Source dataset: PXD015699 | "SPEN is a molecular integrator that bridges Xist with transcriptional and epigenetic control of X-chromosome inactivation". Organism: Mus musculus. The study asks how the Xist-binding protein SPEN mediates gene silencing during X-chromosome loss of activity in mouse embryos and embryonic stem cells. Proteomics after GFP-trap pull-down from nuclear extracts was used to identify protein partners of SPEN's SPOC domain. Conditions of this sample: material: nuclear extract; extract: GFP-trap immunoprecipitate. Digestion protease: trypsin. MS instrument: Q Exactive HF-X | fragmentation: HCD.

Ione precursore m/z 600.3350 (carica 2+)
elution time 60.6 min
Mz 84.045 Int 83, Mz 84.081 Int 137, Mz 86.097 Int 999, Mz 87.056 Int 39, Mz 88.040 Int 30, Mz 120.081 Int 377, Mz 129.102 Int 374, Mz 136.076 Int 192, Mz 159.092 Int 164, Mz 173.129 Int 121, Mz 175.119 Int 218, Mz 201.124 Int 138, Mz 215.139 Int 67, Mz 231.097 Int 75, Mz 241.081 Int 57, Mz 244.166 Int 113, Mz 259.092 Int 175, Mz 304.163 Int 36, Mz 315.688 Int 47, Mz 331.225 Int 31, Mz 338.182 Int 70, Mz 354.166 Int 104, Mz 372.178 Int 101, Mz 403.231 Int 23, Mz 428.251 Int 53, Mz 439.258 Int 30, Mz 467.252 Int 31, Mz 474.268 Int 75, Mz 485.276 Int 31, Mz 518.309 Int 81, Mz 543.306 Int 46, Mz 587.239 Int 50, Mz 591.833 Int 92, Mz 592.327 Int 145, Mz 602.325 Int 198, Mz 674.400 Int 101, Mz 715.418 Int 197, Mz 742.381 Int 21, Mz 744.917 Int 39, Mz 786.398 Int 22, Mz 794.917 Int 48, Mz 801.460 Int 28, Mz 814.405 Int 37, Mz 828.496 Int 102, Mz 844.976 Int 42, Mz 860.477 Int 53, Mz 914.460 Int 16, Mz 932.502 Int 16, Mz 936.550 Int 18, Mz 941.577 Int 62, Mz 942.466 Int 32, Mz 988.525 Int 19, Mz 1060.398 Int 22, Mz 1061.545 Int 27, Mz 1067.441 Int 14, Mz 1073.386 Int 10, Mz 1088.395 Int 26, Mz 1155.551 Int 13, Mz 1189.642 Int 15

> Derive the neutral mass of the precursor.
1198.655 Da, i.e. (m/z − 1.00728) × 2.

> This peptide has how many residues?
10 residues.

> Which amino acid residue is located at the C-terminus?
The residue is arginine (R).

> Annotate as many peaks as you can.
175.12 y1 | 304.16 y2 | 403.23 y3 | 474.27 y4 | 602.33 y5 | 715.42 y6 | 828.50 y7 | 941.58 y8 | 259.09 b2 | 372.18 b3 | 241.08 b2-H2O | 354.17 b3-H2O | 467.25 b4-H2O | 231.10 a2 | 591.83 precursor-NH3(2+) | 84.05 imm. E-H2O | 86.10 imm. L/I

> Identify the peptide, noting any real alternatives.
1. EELLIQAVER - high, 99%

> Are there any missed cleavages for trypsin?
None were missed.

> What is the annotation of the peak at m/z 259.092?
Peak m/z 259.092 -> b2: the first 2 residues (EE), charge 1+.

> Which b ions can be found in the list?
b2 and b3.